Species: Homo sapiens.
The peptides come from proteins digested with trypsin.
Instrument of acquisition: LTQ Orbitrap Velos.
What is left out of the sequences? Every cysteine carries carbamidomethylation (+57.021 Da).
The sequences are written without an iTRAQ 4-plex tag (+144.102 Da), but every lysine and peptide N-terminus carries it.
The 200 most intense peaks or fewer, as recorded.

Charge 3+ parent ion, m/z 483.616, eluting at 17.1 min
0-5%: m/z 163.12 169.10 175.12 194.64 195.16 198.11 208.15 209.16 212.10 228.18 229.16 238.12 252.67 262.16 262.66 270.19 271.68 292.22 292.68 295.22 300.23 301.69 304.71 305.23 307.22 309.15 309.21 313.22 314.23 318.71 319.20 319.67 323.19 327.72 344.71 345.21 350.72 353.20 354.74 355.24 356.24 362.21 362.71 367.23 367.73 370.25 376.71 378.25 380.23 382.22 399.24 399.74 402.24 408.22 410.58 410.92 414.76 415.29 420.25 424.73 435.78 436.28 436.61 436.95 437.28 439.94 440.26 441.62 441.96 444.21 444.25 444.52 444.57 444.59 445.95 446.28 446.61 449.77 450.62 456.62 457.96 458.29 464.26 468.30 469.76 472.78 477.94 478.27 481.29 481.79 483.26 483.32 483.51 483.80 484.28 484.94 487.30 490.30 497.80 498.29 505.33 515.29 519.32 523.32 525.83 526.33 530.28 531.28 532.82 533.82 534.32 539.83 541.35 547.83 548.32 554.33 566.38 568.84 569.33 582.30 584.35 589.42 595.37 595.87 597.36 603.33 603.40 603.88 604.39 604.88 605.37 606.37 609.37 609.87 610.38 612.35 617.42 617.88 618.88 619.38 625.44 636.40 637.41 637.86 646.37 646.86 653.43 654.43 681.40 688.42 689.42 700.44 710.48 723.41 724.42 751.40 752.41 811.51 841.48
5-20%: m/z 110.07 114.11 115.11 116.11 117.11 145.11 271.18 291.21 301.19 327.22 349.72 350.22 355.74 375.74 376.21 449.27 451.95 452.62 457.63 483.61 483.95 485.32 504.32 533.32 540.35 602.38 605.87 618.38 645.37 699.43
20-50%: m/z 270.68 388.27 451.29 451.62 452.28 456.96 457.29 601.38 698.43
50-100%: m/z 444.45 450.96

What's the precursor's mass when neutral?
It is 1447.826 Da, since (m/z − 1.00728) × 3 gives that value.

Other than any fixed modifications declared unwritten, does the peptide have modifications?
Yes, the peptide is modified: phosphorylation on T3.

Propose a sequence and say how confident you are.
RRT[Phospho]LPPNVK
P(correct): 0.99
Next best: none

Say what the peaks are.
114.11 reporter; 115.11 reporter; 116.11 reporter; 117.11 reporter; 145.11 whole tag; 229.16 b2^2; 270.68 b3-H3PO4^2; 271.18 y6^3; 291.21 y1; 292.22 y1 iso1; 292.68 y4-NH3^2; 301.19 y4^2; 301.69 y4^2 iso1; 309.15 internal-PPN; 319.67 b3^2; 327.22 b4-H3PO4^2; 327.72 b4-H3PO4^2 iso1; 349.72 y5^2; 350.22 y5^2 iso1; 350.72 y5^2 iso2; 375.74 b5-H3PO4^2; 376.21 b4^2; 376.71 b4^2 iso1; 408.22 internal-PPNV; 424.73 b5^2; 450.96 parent-H3PO4^3; 451.29 parent-H3PO4^3 iso1; 451.62 parent-H3PO4^3 iso2; 451.95 parent-H3PO4^3 iso3; 477.94 parent-NH3^3; 478.27 parent-NH3^3 iso1; 481.29 b7-H3PO4^2; 481.79 b7-H3PO4^2 iso1; 483.61 parent^3; 483.95 parent^3 iso1; 484.28 parent^3 iso2; 487.30 y3-NH3; 504.32 y3; 505.33 y3 iso1; 525.83 y8-H3PO4^2; 526.33 y8-H3PO4^2 iso1; 530.28 b7^2; 540.35 b3-H3PO4; 541.35 b3-H3PO4 iso1; 584.35 y4-NH3; 601.38 y4; 602.38 y4 iso1; 653.43 b4-H3PO4; 654.43 b4-H3PO4 iso1; 681.40 y5-NH3; 698.43 y5; 699.43 y5 iso1; 700.44 y5 iso2; 723.41 a4; 724.42 a4 iso1; 751.40 b4; 752.41 b4 iso1; 811.51 y6